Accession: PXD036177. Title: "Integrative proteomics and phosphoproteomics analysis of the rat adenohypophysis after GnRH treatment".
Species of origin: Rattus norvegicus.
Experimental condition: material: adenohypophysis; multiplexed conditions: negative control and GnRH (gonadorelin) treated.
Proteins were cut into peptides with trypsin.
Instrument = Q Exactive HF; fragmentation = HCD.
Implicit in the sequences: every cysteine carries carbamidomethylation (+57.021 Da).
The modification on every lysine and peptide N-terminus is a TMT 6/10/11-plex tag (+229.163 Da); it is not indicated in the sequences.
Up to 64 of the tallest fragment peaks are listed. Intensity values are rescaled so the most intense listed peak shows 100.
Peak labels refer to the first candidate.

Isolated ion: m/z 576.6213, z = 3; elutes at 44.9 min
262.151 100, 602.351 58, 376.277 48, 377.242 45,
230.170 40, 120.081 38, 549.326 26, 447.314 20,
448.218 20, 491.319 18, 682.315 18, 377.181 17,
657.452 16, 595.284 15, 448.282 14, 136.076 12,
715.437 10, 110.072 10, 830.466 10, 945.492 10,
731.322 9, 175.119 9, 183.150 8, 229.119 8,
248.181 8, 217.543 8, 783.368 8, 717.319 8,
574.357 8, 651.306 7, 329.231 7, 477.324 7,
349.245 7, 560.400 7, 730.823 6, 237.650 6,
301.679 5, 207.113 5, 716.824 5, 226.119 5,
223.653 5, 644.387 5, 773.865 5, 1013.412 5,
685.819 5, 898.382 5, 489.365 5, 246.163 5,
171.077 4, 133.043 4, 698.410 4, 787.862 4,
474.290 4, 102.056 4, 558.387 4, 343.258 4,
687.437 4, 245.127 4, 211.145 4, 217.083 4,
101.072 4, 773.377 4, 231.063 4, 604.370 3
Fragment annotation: 101.07 imm Q, 120.08 imm F, 175.12 y1, 217.08 internal DT, 226.12 internal PQ, 229.12 internal LD, 230.17 cleaved tag, 231.06 internal DD, 245.13 y2-NH3, 262.15 y2, 349.25 a1, 377.18 y3, 377.24 b1, 448.22 y4, 474.29 b2, 574.36 a3, 595.28 y5, 602.35 b3, 682.32 y6, 687.44 a4, 698.41 b4-NH3, 715.44 b4, 783.37 y7, 830.47 b5, 898.38 y8, 945.49 b6, 1013.41 y9
ID: FPQLDDTSFAN(deam)SR [99%]
PTMs: deamidation on N11; Molecular formula: C73[13C]4H115N18[15N]O26; Calculated monoisotopic mass: 1726.8365 Da; Error: +3.2 ppm; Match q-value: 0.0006; Source protein: Fatty acid synthase (Fasn, P12785)